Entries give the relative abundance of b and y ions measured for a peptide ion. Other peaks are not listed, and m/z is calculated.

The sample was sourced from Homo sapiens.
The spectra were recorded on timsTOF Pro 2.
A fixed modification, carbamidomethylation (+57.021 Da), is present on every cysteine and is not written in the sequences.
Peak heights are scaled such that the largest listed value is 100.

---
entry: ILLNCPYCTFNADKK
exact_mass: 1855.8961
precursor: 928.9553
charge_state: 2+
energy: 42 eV
mz_values: [275.208, 340.259, 390.235, 454.302, 461.272, 614.333, 722.383, 823.431, 874.449, 1243.578, 1517.651]
intensity_values: [67, 91, 48, 100, 71, 82, 60, 94, 34, 32, 47]
label: ["y(2)", "b(3)", "y(3)", "b(4)", "y(4)", "b(5)", "y(6)", "y(7)", "b(7)", "y(10)", "y(12)"]

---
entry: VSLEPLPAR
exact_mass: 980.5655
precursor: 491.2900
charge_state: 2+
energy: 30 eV
mz_values: [300.192, 343.209, 429.234, 456.293, 526.287, 553.346, 639.371, 682.388, 736.424, 795.472, 882.504]
intensity_values: [23, 16, 20, 13, 13, 100, 8, 15, 9, 13, 15]
label: ["b(3)", "y(3)", "b(4)", "y(4)", "b(5)", "y(5)", "b(6)", "y(6)", "b(7)", "y(7)", "y(8)"]

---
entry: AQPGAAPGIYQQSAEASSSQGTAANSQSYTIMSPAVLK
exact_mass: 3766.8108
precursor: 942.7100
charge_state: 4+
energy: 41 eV
mz_values: [297.156, 359.265, 425.214, 480.283, 496.251, 527.355, 593.304, 614.387, 650.326, 745.428, 763.410, 858.512, 919.969, 926.473, 959.559, 1071.031, 1122.623, 1209.655, 1214.587]
intensity_values: [50, 63, 37, 40, 46, 47, 13, 95, 46, 100, 49, 77, 40, 69, 58, 75, 44, 11, 48]
label: ["b(3)", "y(3)", "b(5)", "y(9)(2+)", "b(6)", "y(5)", "b(7)", "y(6)", "b(8)", "y(7)", "b(9)", "y(8)", "y(18)(2+)", "b(10)", "y(9)", "y(21)(2+)", "y(10)", "y(11)", "y(24)(2+)"]

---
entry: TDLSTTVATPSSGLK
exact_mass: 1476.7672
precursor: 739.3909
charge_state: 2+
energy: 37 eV
mz_values: [217.082, 317.218, 330.166, 404.250, 417.198, 491.282, 518.246, 588.335, 619.293, 689.383, 718.362, 760.420, 789.399, 859.488, 890.447, 960.536, 1061.584, 1074.531, 1148.616, 1261.700]
intensity_values: [12, 17, 35, 17, 23, 12, 19, 70, 18, 45, 16, 100, 22, 57, 12, 35, 21, 11, 14, 9]
label: ["b(2)", "y(3)", "b(3)", "y(4)", "b(4)", "y(5)", "b(5)", "y(6)", "b(6)", "y(7)", "b(7)", "y(8)", "b(8)", "y(9)", "b(9)", "y(10)", "y(11)", "b(11)", "y(12)", "y(13)"]

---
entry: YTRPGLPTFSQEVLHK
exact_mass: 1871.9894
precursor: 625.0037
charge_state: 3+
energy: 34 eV
mz_values: [284.172, 344.692, 393.219, 397.256, 420.732, 421.219, 443.743, 494.267, 496.324, 518.272, 560.793, 575.294, 593.317, 624.822, 625.367, 688.378, 738.878, 753.425, 840.457, 886.478, 987.526, 1033.547, 1088.573, 1120.579]
intensity_values: [41, 100, 43, 67, 42, 44, 47, 47, 39, 20, 56, 30, 7, 53, 79, 94, 58, 27, 78, 61, 41, 31, 25, 19]
label: ["y(2)", "b(6)(2+)", "b(7)(2+)", "y(3)", "y(7)(2+)", "b(3)", "b(8)(2+)", "y(8)(2+)", "y(4)", "b(4)", "b(10)(2+)", "b(5)", "y(10)(2+)", "b(11)(2+)", "y(5)", "b(6)", "b(13)(2+)", "y(6)", "y(7)", "b(8)", "y(8)", "b(9)", "y(9)", "b(10)"]

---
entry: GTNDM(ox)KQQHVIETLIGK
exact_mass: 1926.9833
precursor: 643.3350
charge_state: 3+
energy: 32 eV
mz_values: [204.134, 388.146, 528.730, 531.350, 578.264, 633.364, 660.393, 663.277, 699.328, 749.851, 770.929, 773.477, 806.393, 828.443, 862.935, 872.545, 885.464, 919.394]
intensity_values: [90, 56, 86, 32, 76, 71, 83, 65, 80, 100, 62, 61, 62, 72, 92, 51, 73, 51]
label: ["y(2)", "b(4)", "b(9)(2+)", "y(5)", "b(10)(2+)", "y(11)(2+)", "y(6)", "b(6)", "b(12)(2+)", "b(13)(2+)", "y(13)(2+)", "y(7)", "b(14)(2+)", "y(14)(2+)", "b(15)(2+)", "y(8)", "y(15)(2+)", "b(8)"]

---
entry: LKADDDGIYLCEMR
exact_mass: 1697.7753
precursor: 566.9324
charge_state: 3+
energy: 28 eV
mz_values: [595.233, 708.317, 715.326, 828.410, 871.380, 991.473]
intensity_values: [100, 52, 46, 77, 83, 91]
label: ["y(4)", "y(5)", "b(7)", "b(8)", "y(6)", "b(9)"]

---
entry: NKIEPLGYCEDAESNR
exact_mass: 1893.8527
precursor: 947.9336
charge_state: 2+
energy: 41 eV
mz_values: [243.145, 356.229, 485.272, 505.237, 582.325, 1200.459, 1410.595]
intensity_values: [87, 85, 94, 100, 79, 44, 64]
label: ["b(2)", "b(3)", "b(4)", "y(4)", "b(5)", "y(10)", "y(12)"]

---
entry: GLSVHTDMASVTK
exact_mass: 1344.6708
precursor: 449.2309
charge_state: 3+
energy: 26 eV
mz_values: [248.160, 434.261, 495.240, 500.232, 505.298, 588.290, 710.347, 852.413, 999.456]
intensity_values: [100, 50, 78, 61, 52, 69, 68, 57, 34]
label: ["y(2)", "y(4)", "y(9)(2+)", "b(10)(2+)", "y(5)", "y(11)(2+)", "b(7)", "y(8)", "b(10)"]

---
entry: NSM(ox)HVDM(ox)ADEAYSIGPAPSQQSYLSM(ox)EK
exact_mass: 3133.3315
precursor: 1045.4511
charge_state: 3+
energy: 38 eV
mz_values: [276.155, 423.191, 486.177, 510.223, 581.711, 585.245, 617.229, 623.307, 657.306, 692.824, 698.761, 741.351, 742.277, 769.861, 786.370, 798.819, 826.403, 827.330, 847.307, 869.919, 873.402, 875.856, 911.375, 918.344, 951.451, 986.970, 1001.461, 1033.371, 1051.491, 1131.476, 1233.451, 1256.523, 1313.604, 1356.581, 1396.514, 1481.694, 1483.546, 1538.716, 1596.630, 1653.652]
intensity_values: [13, 14, 20, 21, 28, 23, 27, 17, 40, 29, 26, 100, 35, 86, 12, 23, 16, 19, 20, 31, 15, 14, 17, 13, 25, 19, 16, 17, 21, 23, 14, 5, 8, 38, 19, 5, 8, 15, 8, 5]
label: ["y(2)", "y(3)", "b(4)", "y(4)", "b(10)(2+)", "b(5)", "b(11)(2+)", "y(5)", "y(11)(2+)", "y(12)(2+)", "b(12)(2+)", "y(13)(2+)", "b(13)(2+)", "y(14)(2+)", "y(6)", "b(14)(2+)", "y(15)(2+)", "b(15)(2+)", "b(7)", "y(16)(2+)", "y(7)", "b(16)(2+)", "b(17)(2+)", "b(8)", "y(17)(2+)", "y(18)(2+)", "y(8)", "b(9)", "y(19)(2+)", "b(21)(2+)", "b(11)", "b(23)(2+)", "y(11)", "b(25)(2+)", "b(12)", "y(13)", "b(13)", "y(14)", "b(14)", "b(15)"]

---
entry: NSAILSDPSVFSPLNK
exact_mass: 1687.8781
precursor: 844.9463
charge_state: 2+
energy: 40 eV
mz_values: [273.119, 374.240, 386.203, 471.293, 499.287, 558.325, 586.320, 701.346, 705.393, 798.399, 804.461, 984.500, 988.546, 1103.573, 1131.568, 1190.605, 1303.689, 1416.773]
intensity_values: [22, 27, 100, 55, 22, 43, 23, 23, 12, 17, 19, 13, 22, 25, 22, 38, 13, 19]
label: ["b(3)", "y(3)", "b(4)", "y(4)", "b(5)", "y(5)", "b(6)", "b(7)", "y(6)", "b(8)", "y(7)", "b(10)", "y(9)", "y(10)", "b(11)", "y(11)", "y(12)", "y(13)"]

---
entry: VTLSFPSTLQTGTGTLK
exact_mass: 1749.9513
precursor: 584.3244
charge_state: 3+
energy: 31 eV
mz_values: [201.123, 361.245, 401.239, 418.266, 459.766, 510.290, 519.314, 548.308, 576.335, 602.333, 675.867, 677.383, 775.925, 805.441, 918.525, 1203.658]
intensity_values: [41, 42, 54, 57, 88, 75, 42, 88, 72, 48, 62, 100, 45, 52, 60, 39]
label: ["b(2)", "y(3)", "b(4)", "y(4)", "y(9)(2+)", "y(10)(2+)", "y(5)", "b(5)", "y(6)", "y(12)(2+)", "y(13)(2+)", "y(7)", "y(15)(2+)", "y(8)", "y(9)", "y(12)"]